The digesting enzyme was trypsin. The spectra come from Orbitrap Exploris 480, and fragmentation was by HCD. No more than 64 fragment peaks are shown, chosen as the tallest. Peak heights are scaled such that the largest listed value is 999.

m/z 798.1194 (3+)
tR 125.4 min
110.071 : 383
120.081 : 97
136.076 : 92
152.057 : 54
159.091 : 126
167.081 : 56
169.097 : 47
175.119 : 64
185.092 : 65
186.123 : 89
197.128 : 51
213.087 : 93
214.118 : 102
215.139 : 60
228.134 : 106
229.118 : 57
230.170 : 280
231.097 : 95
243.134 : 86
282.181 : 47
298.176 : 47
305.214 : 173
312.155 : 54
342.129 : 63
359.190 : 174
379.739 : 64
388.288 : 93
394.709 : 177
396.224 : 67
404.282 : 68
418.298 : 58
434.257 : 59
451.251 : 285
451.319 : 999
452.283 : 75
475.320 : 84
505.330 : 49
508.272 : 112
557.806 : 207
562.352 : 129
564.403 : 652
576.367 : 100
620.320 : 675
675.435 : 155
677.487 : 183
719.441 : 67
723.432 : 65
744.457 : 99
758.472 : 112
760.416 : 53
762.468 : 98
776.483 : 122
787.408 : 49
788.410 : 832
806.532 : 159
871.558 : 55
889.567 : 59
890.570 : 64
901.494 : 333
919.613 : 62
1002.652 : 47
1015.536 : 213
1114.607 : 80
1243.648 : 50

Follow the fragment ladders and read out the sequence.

At charge 3+, a precursor m/z of 798.1194 gives a neutral mass of 2391.336 Da.

y ions read from the C-terminal end; the starting point is water plus a proton (19.018):
y1 451.319: +432.301 = K(+304.21)
y2 564.403: +113.084 = L/I
y3 677.487: +113.084 = L/I
y4 806.532: +129.045 = E
y5 919.613: +113.081 = L/I
Mass difference, last y ion to MH+: 1472.73 = a gap (residues unknown)

We read the b series from the N-terminus, starting from a proton (1.007):
b1 434.257: +433.250 = E with the terminal +304.21
b? 620.320: +186.063 = maybe W, or A + D, or E + G; order not shown
b? 788.410: +168.090 = maybe A + P; order not shown
b? 901.494: +113.084 = L/I
b? 1015.536: +114.042 = N
b? 1114.607: +99.071 = V
b? 1243.648: +129.041 = E

Joining the ladders at b 1243.648 and y 919.613: 230.09 = maybe E + T, or M + V; order not shown

These steps get as far as [TMTpro]-E<186.063><168.090>LNVE<230.09>LELLK[TMTpro], leaving the gaps open. L = Leu or Ile.

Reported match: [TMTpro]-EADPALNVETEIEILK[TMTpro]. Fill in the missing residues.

- AD: calculated 186.064, observed 186.063
- PA: calculated 168.090, observed 168.090
- TE: calculated 230.090, observed 230.09
Total: 2391.339 Da calculated, 2391.336 Da from the precursor.

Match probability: 99%
Fragment matches: 451.319 -> y1; 564.403 -> y2; 677.487 -> y3; 806.532 -> y4; 919.613 -> y5; 434.257 -> b1; 620.320 -> b3; 788.410 -> b5; 901.494 -> b6; 1015.536 -> b7; 1114.607 -> b8; 1243.648 -> b9; 760.416 -> a5; 169.097 -> internal-PA; 185.092 -> internal-DP-CO; 186.123 -> internal-NV-CO; 213.087 -> internal-DP; 214.118 -> internal-NV; 215.139 -> internal-EI-CO; 228.134 -> internal-LN; 229.118 -> internal-VE; 231.097 -> internal-ET; 243.134 -> internal-EI; 282.181 -> internal-PAL; 396.224 -> internal-PALN; 305.214 -> tag ion